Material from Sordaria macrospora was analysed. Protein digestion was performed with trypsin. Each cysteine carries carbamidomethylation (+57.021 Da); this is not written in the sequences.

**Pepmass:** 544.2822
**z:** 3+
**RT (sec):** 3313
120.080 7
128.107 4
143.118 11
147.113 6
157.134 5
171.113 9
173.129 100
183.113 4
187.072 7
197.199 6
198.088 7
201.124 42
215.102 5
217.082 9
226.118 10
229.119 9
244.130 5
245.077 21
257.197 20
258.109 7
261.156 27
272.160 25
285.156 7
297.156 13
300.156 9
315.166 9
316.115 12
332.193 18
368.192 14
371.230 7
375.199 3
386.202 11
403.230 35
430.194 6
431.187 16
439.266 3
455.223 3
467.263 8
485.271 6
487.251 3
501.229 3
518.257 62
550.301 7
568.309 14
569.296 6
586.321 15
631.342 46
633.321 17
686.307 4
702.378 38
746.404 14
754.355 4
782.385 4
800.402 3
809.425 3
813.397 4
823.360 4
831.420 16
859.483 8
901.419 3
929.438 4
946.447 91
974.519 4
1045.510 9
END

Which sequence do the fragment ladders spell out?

The neutral mass calculated from the precursor m/z 544.2822 and charge 3+ is 1629.825 Da.

Stepping through the y ions from the C-terminus, beginning from water plus a proton (19.018):
y1 147.113: +128.095 = K
y2 261.156: +114.043 = N
y3 332.193: +71.037 = A
y4 403.230: +71.037 = A
y5 518.257: +115.027 = D
y6 631.342: +113.085 = L/I
y7 702.378: +71.036 = A
y8 831.420: +129.042 = E
y9 946.447: +115.027 = D
y10 1045.510: +99.063 = V
Last y ion to MH+: 585.32 = a stretch of undetermined residues

b ions read from the N-terminal end; the starting point is a proton (1.007):
b2 201.124: +200.117 = possibly L/I + S, or T + V
b3 272.160: +71.036 = A
b4 371.230: +99.070 = V
b5 485.271: +114.041 = N
b6 586.321: +101.050 = T

That gives <gap 200.117>AVNTVDEALDAANK; these steps do not settle the rest. L = Leu or Ile.

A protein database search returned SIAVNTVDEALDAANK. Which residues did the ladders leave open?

200.117: SI, 200.116 by calculation
Whole peptide: calculated 1629.821 Da, measured 1629.825.

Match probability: 99%
Annotated peaks: y1 at 147.113, y2 at 261.156, y3 at 332.193, y4 at 403.230, y5 at 518.257, y6 at 631.342, y7 at 702.378, y8 at 831.420, y9 at 946.447, y10 at 1045.510, b2 at 201.124, b3 at 272.160, b4 at 371.230, b5 at 485.271, b6 at 586.321, y2-17 at 244.130, y3-17 at 315.166, y4-17 at 386.202, y5-17 at 501.229, b2-18 at 183.113, b5-18 at 467.263, b6-18 at 568.309, b6-17 at 569.296, a2 at 173.129, internal AV-28 at 143.118, internal AV at 171.113, internal DA at 187.072, internal VD at 215.102, internal DE-28 at 217.082, internal LD at 229.119, internal DE at 245.077, internal DAA at 258.109, internal AVN at 285.156, internal ALD at 300.156, internal DEA at 316.115, internal NTVD at 430.194